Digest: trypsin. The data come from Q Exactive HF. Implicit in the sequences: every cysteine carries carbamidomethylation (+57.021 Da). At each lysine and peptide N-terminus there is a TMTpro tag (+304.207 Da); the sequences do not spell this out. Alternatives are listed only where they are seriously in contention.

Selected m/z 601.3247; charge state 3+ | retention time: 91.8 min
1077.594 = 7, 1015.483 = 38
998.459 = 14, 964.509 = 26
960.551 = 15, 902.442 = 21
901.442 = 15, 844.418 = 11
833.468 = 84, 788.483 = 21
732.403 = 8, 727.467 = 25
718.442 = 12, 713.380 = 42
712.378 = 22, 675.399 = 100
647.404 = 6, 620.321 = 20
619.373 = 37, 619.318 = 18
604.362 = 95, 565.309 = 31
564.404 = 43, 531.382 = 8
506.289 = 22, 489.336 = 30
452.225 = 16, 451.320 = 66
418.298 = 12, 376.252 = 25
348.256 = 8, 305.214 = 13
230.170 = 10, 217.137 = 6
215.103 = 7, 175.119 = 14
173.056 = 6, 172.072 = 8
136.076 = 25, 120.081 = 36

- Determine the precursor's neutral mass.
  1800.952 Da, which is the difference m/z − 1.00728 multiplied by 3.

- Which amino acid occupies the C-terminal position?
  Residue: arginine (R).

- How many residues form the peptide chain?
  13 residues.

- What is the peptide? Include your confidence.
  AIDALNGMFLNYR - 0.99

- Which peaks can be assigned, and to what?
  - 120.08: imm(F)
- 136.08: imm(Y)
- 172.07: internal NG
- 175.12: y1
- 305.21: tag ion
- 348.26: a1
- 376.25: b1
- 452.23: y3
- 489.34: b2
- 565.31: y4
- 604.36: b3
- 647.40: a4
- 675.40: b4
- 712.38: y5
- 788.48: b5

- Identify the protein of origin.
  Poly(A) binding protein, cytoplasmic 1-like 2A (Pabpc1l2b, A0A8I5ZSJ2), residues 471 to 483.

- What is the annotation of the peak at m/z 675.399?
  What appears at m/z 675.399 is b4, namely the first 4 residues (AIDA), charge 1+.

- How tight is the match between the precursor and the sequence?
  From the calculated m/z, 601.3245, an error of +0.3 ppm follows.

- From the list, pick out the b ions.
  b1, b2, b3, b4 and b5.